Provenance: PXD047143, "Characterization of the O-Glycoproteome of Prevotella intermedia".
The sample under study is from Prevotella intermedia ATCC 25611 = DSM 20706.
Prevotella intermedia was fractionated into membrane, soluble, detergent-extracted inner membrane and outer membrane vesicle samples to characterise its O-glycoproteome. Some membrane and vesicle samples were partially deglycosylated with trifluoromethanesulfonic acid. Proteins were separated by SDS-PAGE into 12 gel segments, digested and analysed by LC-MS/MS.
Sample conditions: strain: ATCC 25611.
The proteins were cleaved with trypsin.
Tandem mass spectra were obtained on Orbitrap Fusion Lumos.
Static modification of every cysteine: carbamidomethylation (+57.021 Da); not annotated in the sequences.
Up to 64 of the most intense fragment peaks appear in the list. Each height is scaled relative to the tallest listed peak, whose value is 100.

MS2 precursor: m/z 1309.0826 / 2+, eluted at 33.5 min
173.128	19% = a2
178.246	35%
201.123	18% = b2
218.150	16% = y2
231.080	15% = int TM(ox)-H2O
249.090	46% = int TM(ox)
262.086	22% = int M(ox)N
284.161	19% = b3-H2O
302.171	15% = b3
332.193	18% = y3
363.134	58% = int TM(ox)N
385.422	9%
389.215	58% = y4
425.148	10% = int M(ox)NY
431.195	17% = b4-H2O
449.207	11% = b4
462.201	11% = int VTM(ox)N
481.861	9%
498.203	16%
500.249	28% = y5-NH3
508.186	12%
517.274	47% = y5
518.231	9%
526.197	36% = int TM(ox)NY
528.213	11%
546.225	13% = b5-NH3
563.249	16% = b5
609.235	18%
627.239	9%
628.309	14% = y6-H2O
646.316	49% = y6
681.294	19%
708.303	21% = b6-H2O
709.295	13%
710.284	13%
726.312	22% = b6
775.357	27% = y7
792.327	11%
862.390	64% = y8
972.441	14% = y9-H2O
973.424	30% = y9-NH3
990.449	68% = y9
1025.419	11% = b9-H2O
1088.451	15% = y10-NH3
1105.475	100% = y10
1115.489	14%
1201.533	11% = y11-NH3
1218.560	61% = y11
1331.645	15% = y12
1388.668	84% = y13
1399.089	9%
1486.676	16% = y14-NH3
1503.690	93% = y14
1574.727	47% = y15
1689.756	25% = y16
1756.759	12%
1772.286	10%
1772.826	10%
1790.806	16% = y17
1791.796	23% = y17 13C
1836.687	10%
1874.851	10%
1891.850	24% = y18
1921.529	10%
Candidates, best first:
  TVTM(ox)NYTTDAN(deam)GIIDQSEEQGNAK (confidence 0.99)
PTMs: oxidation on M4 and deamidation on N11
Chemical formula: C106H169N29O46S
Calculated monoisotopic mass: 2616.1497 Da
Intensity explained: 83%
Neutral mass: 2616.151 Da
Order taken from the database: T1-V2, A23-K24